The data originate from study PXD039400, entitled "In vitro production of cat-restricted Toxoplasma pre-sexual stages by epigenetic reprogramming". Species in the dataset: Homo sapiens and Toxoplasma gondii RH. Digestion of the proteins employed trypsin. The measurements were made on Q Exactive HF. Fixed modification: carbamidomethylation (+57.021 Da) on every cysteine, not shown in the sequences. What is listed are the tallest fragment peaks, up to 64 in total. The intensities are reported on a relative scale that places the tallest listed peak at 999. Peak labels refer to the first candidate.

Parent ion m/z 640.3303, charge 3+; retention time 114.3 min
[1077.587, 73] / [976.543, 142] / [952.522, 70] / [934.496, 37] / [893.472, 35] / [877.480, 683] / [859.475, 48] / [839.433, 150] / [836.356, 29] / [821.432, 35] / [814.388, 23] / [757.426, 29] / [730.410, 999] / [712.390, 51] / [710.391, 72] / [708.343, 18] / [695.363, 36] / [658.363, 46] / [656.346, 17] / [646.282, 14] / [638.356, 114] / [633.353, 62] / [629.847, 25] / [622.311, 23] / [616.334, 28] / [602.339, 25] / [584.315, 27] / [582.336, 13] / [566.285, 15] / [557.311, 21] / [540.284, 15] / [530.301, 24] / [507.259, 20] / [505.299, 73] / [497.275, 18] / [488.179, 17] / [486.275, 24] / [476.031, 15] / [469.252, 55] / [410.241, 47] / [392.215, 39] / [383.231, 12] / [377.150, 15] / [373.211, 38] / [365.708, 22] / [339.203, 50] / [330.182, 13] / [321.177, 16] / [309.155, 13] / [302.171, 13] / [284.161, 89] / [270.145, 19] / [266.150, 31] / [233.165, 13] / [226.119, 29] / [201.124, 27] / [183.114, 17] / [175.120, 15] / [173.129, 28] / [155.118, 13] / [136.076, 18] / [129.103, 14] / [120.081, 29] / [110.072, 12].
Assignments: 469.252 y4, 582.336 y5 +L, 710.391 y7 +AG, 839.433 y8 +E, 952.522 y9 +I, 129.103 y1-H2O, 821.432 y8-H2O, 712.390 y13-H2O²⁺, 836.356 b7-H2O, 110.072 imm H, 120.081 imm F
Putative IDs: {"TTQM[+15.9949]TQFLIEAGLHQGK": "probable"}
Calculated monoisotopic mass: 1917.9618 Da; Mass error: +3.8 ppm; Bond coverage: 5 of 16; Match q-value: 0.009; Source protein: RNA helicase (BN1205_022010, B6KK38); Protein positions: 154-170; Neutral mass: 1917.969 Da